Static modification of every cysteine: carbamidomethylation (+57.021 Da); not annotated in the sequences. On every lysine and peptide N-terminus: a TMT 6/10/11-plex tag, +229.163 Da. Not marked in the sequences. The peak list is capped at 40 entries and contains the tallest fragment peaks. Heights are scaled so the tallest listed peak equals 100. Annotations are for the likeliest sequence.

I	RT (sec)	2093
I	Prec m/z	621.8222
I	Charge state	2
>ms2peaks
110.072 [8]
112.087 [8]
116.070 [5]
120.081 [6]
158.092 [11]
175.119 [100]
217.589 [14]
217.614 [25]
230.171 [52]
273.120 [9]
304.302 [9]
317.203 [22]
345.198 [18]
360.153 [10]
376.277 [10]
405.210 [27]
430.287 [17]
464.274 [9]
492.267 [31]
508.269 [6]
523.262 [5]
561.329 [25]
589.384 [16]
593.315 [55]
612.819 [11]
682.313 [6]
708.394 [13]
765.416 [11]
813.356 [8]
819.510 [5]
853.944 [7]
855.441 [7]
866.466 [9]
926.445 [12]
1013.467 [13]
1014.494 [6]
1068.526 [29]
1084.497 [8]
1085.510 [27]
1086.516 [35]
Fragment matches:
175.12	y1 +R
682.31	y6
813.36	y7 +M
926.45	y8 +L
317.20	b1 +S
430.29	b2 +L
561.33	b3 +M
708.39	b4 +F
765.42	b5 +G
866.47	b6 +T
1068.53	b8 +SD
158.09	y1-NH3
273.12	y2-NH3
360.15	y3-NH3
612.82	parent-H2O²⁺
112.09	imm R-NH3
120.08	imm F
230.17	intact tag
Best hit: SLMFGTSDR - 99%
Molecular formula: C50[13C]4H88N13[15N]O17S
Calculated mass: 1241.6277 Da
Precursor error: +1.7 ppm
Matched intensity: 51%
Bond coverage: 7 of 8
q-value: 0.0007
Protein's organism: Rattus norvegicus
Cleavage: one end was not made by the enzyme

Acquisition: Species: Rattus norvegicus. Digestion was done with trypsin. The spectra come from Q Exactive HF, and fragmentation was by HCD.